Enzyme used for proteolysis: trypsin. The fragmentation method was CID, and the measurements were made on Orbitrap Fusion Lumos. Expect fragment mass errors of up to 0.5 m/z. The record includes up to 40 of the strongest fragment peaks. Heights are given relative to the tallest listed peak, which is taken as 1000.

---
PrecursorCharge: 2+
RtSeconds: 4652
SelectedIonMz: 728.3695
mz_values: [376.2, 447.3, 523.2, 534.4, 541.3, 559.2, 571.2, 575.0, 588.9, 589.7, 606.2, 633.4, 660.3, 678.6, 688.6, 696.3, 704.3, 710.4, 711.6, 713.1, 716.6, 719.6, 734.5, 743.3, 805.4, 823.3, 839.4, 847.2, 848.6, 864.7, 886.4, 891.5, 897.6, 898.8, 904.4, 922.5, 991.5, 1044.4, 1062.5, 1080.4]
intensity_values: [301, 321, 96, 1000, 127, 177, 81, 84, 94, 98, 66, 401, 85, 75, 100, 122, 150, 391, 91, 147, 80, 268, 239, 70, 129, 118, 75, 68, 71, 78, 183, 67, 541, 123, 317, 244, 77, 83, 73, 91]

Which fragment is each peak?
534.4 -> y3, 897.6 -> y6, 633.4 -> y4, 447.3 -> y2, 904.4 -> b8-H2O, 376.2 -> y1, 719.6 -> precursor-H2O 2+, 922.5 -> b8, 734.5 -> y5, 559.2 -> b5, 704.3 -> b6-H2O, 541.3 -> b5-H2O, 823.3 -> b7, 1080.4 -> b10, 991.5 -> b9-H2O, 1062.5 -> b10-H2O, 606.2 -> y9 2+

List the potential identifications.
{"EDAGWYTVSAK[TMT6plex]": "99%"}

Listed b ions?
b5, b7, b8 and b10.